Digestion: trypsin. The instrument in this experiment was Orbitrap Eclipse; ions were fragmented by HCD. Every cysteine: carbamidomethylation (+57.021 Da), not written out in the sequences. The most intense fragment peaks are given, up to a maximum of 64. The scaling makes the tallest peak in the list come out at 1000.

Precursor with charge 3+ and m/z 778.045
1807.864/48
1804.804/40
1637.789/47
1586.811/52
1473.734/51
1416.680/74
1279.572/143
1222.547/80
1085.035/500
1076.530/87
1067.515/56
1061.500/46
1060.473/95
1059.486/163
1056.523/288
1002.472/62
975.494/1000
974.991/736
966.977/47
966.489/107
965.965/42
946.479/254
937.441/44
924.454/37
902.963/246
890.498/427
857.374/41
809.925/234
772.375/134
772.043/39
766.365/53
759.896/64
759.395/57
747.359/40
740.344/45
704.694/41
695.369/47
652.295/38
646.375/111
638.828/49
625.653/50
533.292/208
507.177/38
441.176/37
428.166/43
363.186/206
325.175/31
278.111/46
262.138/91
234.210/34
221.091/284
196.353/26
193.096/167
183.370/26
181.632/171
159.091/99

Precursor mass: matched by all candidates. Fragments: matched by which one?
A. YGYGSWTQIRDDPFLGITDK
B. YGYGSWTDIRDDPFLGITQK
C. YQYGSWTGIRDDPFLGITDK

The peptide is YGYGSWTQIRDDPFLGITDK (A).

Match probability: 99%
Peak annotations:
- 159.091: immonium W
- 193.096: a2
- 221.091: b2
- 262.138: y2
- 278.111: int GYG
- 363.186: y3
- 441.176: b4
- 533.292: y5
- 638.828: y11++
- 646.375: y6
- 695.369: y12++
- 759.395: y13++
- 759.896: y13++ iso1
- 772.043: p-H2O+++
- 772.375: p-NH3+++
- 809.925: y14++
- 890.498: y8
- 902.963: y15++
- 946.479: y16++
- 974.991: y17++
- 975.494: y17++ iso1
- 1056.523: y18++
- 1085.035: y19++